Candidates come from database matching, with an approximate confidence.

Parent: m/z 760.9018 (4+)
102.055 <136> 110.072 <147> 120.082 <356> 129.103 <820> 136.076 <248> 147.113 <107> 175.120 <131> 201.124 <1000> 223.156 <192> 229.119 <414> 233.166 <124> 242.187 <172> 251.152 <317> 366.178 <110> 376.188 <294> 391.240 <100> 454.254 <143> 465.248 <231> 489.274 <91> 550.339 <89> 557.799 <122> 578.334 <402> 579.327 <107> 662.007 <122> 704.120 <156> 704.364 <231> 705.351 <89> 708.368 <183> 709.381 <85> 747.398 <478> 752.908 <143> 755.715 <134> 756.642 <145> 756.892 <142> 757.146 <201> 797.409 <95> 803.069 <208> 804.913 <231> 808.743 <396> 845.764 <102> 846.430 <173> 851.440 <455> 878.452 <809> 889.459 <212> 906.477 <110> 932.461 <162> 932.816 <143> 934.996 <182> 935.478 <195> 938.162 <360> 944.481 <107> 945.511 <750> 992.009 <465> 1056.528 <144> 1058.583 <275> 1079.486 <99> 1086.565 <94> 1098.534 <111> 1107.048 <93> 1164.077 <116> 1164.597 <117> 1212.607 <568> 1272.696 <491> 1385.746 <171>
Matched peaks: 102.055 Imm-E, 120.082 Imm-F, 136.076 Imm-Y, 175.120 y1, 201.124 a2, 229.119 b2, 242.187 int. LK, 376.188 b3, 454.254 y7(2+), 489.274 b4, 579.327 y4, 708.368 y5, 747.398 y12(2+), 756.642 prec-17(4+), 756.892 prec-17(4+) M+1, 757.146 prec-17(4+) M+2, 804.913 y13(2+), 808.743 y20(3+), 851.440 y21(3+), 878.452 y14(2+), 934.996 y15(2+), 938.162 y23(3+), 992.009 y16(2+), 1056.528 y17(2+), 1098.534 y18-17(2+), 1107.048 y18(2+), 1164.077 y19(2+), 1212.607 y20(2+)
Top hit: DIFLKPNTENIFDFRGPEAKEQLYR, probability 0.99
Modified residues: none | Formula: C139H210N36O41 | Calculated monoisotopic mass: 3039.5454 Da | Mass error: +10.7 ppm | Matched intensity: 53% | Bond coverage: 16 of 24 | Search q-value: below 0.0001 | Protein: Cysteine synthase (DEACI_0293, A0A8S0X182) | Protein's organism: Acididesulfobacillus acetoxydans | Measured neutral mass: 3039.578 Da | Residues the ladder does not order: D1-I2, F14-E18, A19-K20, Q22-Y24

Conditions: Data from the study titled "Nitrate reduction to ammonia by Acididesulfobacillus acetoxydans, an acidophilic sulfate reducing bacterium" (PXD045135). Sample from Acididesulfobacillus acetoxydans. Sample details: strain: DSM 29876; material: cells; medium: anoxic basal medium with glycerol and yeast extract; time: mid-exponential phase; treatment: nitrate as electron acceptor (20 mM nitrate). Cleaved with trypsin. Which instrument and fragmentation? Orbitrap Exploris 480 and HCD.